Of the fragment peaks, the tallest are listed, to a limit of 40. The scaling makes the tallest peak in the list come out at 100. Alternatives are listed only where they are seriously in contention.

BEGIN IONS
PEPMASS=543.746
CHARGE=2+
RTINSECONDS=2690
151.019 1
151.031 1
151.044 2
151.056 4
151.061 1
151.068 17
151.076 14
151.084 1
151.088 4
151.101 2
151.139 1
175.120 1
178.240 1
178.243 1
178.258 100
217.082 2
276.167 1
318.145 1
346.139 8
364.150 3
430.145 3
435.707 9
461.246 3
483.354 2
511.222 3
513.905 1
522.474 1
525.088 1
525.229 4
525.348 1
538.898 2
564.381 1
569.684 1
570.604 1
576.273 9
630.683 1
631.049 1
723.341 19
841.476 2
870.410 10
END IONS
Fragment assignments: y6 723.341, y7 870.410, y5 576.273, y7++ 435.707, b3-H2O 346.139, b4 511.222, b3 364.150, y4 461.246, b2 217.082, y2 276.167, y1 175.120
Peptide matches:
- DTFFDNATR | confident, 99%
Modified residues: none; Formula: C47H67N13O17; Calculated mass: 1085.4778 Da; Intensity explained: 28%; Bonds covered: 6 of 8; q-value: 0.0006; Protein's organism: Homo sapiens; Stretches of unproven order: D1-T2, N6-A7

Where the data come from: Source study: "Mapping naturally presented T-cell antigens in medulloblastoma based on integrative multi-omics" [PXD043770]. Organism of origin: Homo sapiens. Recorded for this sample: material: brain tumor tissue; clinical group: medulloblastoma; extract: HLA class I immunoprecipitation (W6/32). Undigested sample; no protease applied. The instrument in this experiment was Orbitrap Fusion Lumos; ions were fragmented by CID.